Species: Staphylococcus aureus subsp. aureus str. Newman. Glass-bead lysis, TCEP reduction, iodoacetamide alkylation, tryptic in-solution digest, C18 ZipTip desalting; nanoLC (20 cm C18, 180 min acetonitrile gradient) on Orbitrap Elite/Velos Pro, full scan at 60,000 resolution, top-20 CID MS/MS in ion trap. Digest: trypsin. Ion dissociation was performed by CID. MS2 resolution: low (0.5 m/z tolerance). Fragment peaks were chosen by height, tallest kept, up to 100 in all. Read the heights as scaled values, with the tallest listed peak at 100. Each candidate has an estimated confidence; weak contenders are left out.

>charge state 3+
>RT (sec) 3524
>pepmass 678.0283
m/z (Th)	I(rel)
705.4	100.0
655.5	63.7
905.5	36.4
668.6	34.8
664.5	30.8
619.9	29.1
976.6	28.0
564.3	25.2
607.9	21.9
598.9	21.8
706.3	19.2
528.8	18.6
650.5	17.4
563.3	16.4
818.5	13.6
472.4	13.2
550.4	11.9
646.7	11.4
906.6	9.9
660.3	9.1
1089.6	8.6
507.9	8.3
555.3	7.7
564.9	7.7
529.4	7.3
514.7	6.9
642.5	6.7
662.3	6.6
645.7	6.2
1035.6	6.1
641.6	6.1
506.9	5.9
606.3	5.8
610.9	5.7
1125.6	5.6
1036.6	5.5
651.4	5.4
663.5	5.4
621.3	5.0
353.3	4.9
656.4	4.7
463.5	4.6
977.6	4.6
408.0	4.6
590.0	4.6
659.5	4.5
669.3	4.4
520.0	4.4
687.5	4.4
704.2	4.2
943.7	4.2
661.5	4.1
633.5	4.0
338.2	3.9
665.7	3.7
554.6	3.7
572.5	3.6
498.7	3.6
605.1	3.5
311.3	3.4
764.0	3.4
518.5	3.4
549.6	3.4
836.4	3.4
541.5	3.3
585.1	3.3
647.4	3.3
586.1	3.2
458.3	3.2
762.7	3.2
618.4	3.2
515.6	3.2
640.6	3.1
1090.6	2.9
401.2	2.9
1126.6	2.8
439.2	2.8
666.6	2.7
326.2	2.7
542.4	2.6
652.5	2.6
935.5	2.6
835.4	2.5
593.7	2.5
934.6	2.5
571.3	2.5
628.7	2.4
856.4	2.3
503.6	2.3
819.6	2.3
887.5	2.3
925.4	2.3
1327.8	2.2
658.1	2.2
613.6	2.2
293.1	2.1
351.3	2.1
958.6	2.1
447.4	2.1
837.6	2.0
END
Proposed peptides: {"[+57.0215]-RPKPDYELASIPTVSSSK": "weak", "RPK[+57.0215]PDYELASIPTVSSSK": "very weak"}
Positional isomers that this scan does not fully resolve.
Measured neutral mass: 2031.063 Da
Ion assignments under the best match:
293.1: b2-H2O
311.3: b2
472.4: b7 2+
528.8: b8 2+
564.3: b9 2+
598.9: b10-H2O 2+
607.9: b10 2+
655.5: b11-H2O 2+
664.5: b11 2+
705.4: y7
706.3: y7 isotope
818.5: y8
819.6: y8 isotope
856.4: b15 2+
905.5: y9
906.6: y9 isotope
925.4: b7-H2O
976.6: y10
977.6: y10 isotope
1089.6: y11
1090.6: y11 isotope